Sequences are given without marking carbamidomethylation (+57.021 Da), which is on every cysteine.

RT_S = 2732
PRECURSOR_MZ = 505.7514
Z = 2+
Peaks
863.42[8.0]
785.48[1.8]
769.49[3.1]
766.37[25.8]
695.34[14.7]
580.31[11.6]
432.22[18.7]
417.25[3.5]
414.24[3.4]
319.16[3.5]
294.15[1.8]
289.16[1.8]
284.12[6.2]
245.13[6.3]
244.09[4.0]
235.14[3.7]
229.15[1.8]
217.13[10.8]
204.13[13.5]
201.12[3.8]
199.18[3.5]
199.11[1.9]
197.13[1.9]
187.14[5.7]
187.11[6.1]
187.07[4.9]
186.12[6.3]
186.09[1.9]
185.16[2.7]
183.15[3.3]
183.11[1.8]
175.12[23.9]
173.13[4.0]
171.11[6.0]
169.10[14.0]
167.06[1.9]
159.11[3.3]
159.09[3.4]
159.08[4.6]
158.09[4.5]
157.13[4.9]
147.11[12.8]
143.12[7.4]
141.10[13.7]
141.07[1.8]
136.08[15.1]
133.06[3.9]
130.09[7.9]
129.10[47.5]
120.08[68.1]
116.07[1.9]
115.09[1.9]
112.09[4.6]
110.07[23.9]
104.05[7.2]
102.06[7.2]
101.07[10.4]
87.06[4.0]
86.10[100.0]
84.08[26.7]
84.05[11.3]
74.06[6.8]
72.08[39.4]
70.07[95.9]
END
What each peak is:
m/z 175.12: y1
m/z 417.25: y3
m/z 580.31: y4
m/z 695.34: y5
m/z 766.37: y6
m/z 863.42: y7
m/z 432.22: y7²⁺
m/z 245.13: b2
m/z 158.09: y1-NH3
m/z 217.13: a2
m/z 141.10: int. PA-CO
m/z 159.08: int. AD-CO
m/z 169.10: int. PA
m/z 187.07: int. AD
m/z 70.07: Imm-P
m/z 84.05: Imm-E-H2O
m/z 86.10: Imm-L/I
m/z 102.06: Imm-E
m/z 112.09: Imm-R-NH3
m/z 120.08: Imm-F
m/z 136.08: Imm-Y
Peptide candidates:
#1 FPADYLER [secure]
Modifications: none
Monoisotopic mass: 1009.4869 Da
Error: +1.3 ppm
Intensity explained: 60%
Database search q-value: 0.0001
Protein match: Glucose-6-phosphate isomerase (pgi, Q1CX51)
Organism: Myxococcus xanthus
Measured neutral mass: 1009.488 Da
Order not shown by the fragments: L6-E7

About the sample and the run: Taxonomy: Myxococcus xanthus DK 1622. Sample details: strain: DK1622 derivative. Proteins were digested with trypsin. MS instrument: Q Exactive.